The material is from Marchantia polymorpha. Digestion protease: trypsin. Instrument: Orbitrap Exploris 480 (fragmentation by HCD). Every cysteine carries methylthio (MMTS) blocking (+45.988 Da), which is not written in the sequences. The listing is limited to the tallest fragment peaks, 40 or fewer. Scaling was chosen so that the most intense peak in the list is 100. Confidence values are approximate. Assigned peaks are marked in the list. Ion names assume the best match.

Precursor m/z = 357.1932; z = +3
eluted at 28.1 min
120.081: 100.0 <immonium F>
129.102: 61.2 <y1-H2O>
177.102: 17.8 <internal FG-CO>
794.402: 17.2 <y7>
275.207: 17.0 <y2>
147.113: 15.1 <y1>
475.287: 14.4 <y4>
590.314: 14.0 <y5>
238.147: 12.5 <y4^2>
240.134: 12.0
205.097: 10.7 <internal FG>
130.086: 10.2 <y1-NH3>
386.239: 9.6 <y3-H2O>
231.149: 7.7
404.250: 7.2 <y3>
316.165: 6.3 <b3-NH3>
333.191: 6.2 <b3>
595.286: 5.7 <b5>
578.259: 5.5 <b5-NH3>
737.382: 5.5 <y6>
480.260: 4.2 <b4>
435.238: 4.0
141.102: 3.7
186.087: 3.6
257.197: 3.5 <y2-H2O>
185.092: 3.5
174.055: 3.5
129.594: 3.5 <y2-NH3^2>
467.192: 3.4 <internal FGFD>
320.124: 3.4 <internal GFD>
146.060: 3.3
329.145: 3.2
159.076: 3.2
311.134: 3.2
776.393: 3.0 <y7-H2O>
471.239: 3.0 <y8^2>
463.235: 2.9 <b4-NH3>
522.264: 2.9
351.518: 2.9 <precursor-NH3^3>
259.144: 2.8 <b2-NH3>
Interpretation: KFGFDAEKK (prob. 0.99)
Mods: none
Formula: C50H76N12O14
Mass error: -2.4 ppm
Share of listed intensity explained: 87%
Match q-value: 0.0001
Source protein: Uncharacterized protein (AXG93_773s1860, A0A176WCI0)
Residues: 127-135
Observed mass: 1068.558 Da
Order not fixed by the main ion series: none